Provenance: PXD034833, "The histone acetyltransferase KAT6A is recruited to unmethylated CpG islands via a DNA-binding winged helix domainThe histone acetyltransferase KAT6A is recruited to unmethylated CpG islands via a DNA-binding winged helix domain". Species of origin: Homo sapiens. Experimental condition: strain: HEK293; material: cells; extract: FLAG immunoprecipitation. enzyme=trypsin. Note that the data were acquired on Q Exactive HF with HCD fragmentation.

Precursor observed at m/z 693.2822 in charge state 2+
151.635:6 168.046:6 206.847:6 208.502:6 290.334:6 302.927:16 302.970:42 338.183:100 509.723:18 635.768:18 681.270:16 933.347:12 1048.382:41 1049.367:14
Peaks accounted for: y2 = 338.18, y7++ = 509.72, y9++ = 635.77, b7 = 933.35, b8 = 1048.38, y5-H2O = 681.27
Proposed sequence: DHDYRDMDYR
Confidence: 90%
Cleavages seen: 4 of 9; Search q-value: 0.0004; From protein: RNA-binding protein 10 (RBM10, P98175); Position in protein: 33-42; Organism: Homo sapiens; Precursor neutral mass: 1384.550 Da; Stretches of unproven order: H2-D3, Y4-M7, Y9-R10